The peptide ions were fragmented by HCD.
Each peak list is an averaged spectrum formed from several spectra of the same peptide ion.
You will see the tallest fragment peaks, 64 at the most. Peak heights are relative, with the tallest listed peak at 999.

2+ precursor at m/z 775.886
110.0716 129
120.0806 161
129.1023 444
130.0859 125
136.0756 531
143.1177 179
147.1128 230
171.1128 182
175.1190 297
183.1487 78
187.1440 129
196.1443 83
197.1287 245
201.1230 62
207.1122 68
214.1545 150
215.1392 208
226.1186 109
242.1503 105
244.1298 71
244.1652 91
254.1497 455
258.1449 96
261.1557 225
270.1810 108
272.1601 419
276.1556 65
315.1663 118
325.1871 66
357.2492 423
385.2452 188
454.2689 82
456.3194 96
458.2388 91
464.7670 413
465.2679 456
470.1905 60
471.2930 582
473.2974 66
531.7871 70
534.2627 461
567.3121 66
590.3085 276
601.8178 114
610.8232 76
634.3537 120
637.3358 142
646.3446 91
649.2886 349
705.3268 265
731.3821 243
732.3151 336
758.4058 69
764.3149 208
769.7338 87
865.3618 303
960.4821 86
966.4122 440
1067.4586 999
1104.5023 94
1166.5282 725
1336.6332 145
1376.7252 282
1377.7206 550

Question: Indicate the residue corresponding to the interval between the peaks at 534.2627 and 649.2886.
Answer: The difference is 115.0259, which corresponds to asparagine (N) with deamidation, residue mass 115.0269.

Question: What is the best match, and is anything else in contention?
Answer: ITGIVTTTDN[Deamidated]GGSTGR
Confidence: 90%
Other possibilities: LTGIVTTTDN[Deamidated]GGSTGR, 5%

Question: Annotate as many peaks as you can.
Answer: int GI-CO 143.12, int GI 171.11, y1 175.12, a2 187.14, b2-H2O 197.13, int VT 201.12, b2 215.14, a3 244.17, b3-H2O 254.15, int GIV 270.18, b3 272.16, a4 357.25, b4 385.25, y6 534.26, y7 649.29, y8 764.31, y9 865.36, y10 966.41, y11 1067.46, y12 1166.53, y14 1336.63

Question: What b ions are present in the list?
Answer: b2, b3 and b4.

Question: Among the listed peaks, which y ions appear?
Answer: y1, y6, y7, y8, y9, y10, y11, y12 and y14.

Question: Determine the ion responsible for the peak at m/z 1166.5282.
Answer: Assignment for m/z 1166.5282: y12, i.e. the last 12 residues (VTTTDNGGSTGR), charge 1+.

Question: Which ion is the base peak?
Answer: The identity of the m/z 1067.4586 peak is y11: the last 11 residues (TTTDNGGSTGR), charge 1+.